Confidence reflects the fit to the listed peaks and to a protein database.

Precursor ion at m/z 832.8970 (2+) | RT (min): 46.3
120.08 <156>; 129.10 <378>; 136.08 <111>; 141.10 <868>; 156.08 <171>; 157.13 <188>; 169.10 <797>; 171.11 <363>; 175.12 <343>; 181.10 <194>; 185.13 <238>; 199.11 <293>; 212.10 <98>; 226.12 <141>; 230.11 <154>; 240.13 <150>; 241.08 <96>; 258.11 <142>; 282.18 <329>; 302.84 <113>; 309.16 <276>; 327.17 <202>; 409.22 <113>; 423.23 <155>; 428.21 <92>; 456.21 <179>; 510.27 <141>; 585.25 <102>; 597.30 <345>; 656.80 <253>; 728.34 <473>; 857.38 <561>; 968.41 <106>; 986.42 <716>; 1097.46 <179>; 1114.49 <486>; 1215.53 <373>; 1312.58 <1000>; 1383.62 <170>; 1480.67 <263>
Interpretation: LAPAPTQEEMSSTFR - very high
Mods: none
Neutral mass: 1663.779 Da
Assigned peaks: Imm-F at 120.08, int AP-CO at 141.10, a2+ at 157.13, int AP at 169.10, int PT-CO at 171.11, y1+ at 175.12, int PT-H2O at 181.10, b2+ at 185.13, int PT at 199.11, int TQ-H2O at 212.10, int TQ at 230.11, int APA at 240.13, int QE at 258.11, b3+ at 282.18, int PTQ-H2O at 309.16, int PTQ at 327.17, y3+ at 423.23, int PTQE at 456.21, y4+ at 510.27, int PTQEE at 585.25, y5+ at 597.30, y11++ at 656.80, y6+ at 728.34, y7+ at 857.38, y8-H2O+ at 968.41, y8+ at 986.42, y9-NH3+ at 1097.46, y9+ at 1114.49, y10+ at 1215.53, y11+ at 1312.58, y12+ at 1383.62, y13+ at 1480.67

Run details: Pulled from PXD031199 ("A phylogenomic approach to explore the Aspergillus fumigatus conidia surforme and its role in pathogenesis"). Sample conditions: material: conidial surface peptides (trypsin shaving); medium: potato dextrose agar. enzyme=trypsin. Run on Q Exactive HF.